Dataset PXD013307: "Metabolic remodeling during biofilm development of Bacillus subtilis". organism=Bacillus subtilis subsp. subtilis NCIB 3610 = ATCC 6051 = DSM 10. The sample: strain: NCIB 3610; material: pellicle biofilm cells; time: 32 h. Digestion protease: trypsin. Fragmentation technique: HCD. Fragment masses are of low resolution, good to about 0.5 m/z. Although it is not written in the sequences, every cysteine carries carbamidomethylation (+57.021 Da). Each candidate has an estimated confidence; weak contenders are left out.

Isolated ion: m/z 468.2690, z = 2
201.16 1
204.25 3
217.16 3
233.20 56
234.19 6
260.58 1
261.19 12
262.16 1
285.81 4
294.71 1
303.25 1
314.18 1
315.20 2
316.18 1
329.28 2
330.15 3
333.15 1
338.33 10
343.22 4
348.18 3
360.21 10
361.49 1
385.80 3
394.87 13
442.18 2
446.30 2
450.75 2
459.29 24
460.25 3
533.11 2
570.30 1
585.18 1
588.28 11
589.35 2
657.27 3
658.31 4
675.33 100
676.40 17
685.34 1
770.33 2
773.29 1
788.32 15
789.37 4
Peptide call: M[Oxidation]LSEKALK
Reliability: 90%
PTMs: oxidation on M1
Mass error: +8.2 ppm
Backbone bonds with an ion: 3 of 7
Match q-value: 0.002
Species: Bacillus subtilis
Measured neutral mass: 934.523 Da
Stretches of unproven order: E4-K8
Fragment annotation:
201.16 1 n/a
204.25 3 n/a
217.16 3 n/a
233.20 56 a2
234.19 6 n/a
260.58 1 n/a
261.19 12 b2
262.16 1 n/a
285.81 4 n/a
294.71 1 n/a
303.25 1 n/a
314.18 1 n/a
315.20 2 n/a
316.18 1 n/a
329.28 2 n/a
330.15 3 b3-H2O
333.15 1 n/a
338.33 10 y6^2
343.22 4 n/a
348.18 3 b3
360.21 10 n/a
361.49 1 n/a
385.80 3 n/a
394.87 13 y7^2
442.18 2 y4-NH3
446.30 2 n/a
450.75 2 n/a
459.29 24 n/a
460.25 3 n/a
533.11 2 n/a
570.30 1 n/a
585.18 1 n/a
588.28 11 y5
589.35 2 y5 13C
657.27 3 y6-H2O
658.31 4 n/a
675.33 100 y6
676.40 17 n/a
685.34 1 n/a
770.33 2 n/a
773.29 1 n/a
788.32 15 y7
789.37 4 n/a